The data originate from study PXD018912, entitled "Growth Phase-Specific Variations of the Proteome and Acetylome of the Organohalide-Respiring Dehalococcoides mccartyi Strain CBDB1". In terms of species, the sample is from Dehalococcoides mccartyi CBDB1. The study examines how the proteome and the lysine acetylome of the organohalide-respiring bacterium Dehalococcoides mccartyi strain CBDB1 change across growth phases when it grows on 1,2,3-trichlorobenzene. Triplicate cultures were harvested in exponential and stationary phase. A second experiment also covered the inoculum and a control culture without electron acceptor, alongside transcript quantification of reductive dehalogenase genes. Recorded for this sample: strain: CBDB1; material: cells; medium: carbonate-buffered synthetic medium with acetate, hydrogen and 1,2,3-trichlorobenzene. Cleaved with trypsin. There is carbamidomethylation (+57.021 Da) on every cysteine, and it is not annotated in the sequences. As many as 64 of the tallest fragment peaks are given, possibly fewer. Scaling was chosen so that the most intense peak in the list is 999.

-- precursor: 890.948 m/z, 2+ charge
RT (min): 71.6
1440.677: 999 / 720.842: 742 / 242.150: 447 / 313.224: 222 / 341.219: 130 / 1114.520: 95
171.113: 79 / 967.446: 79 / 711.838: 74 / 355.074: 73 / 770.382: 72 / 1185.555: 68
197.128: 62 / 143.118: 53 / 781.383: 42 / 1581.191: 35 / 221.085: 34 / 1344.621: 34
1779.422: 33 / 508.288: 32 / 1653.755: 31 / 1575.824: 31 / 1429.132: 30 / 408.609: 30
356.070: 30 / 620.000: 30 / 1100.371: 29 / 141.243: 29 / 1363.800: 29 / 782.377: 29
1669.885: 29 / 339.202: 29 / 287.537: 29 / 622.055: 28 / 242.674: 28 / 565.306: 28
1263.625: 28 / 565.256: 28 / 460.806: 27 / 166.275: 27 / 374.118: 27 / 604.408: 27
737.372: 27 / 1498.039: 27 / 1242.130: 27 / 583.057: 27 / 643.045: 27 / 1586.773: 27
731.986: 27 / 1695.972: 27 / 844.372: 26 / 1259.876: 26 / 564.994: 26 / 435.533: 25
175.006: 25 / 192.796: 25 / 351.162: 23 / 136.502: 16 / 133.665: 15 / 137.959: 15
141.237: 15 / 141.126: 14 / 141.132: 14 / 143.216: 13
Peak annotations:
y4 508.288
y7 781.383
y9 967.446
y10 1114.520
y11 1185.555
y14 1440.677
y14²⁺ 720.842
y15²⁺ 770.382
b2 171.113
b3 242.150
b4 341.219
y14-H2O²⁺ 711.838
a2 143.118
a4 313.224
int VP 197.128
int AAVP 339.202
Putative peptide: VAAVPGTAFGESGEGYLR (90%)
Matched intensity: 71%
Cleavages seen: 8 of 17
From protein: Aminotransferase (aspC, A0A916KN10)
Position in protein: 353-370
Residues the ladder does not order: V1-A2, P5-T7, G10-E11, S12-E14, G15-R18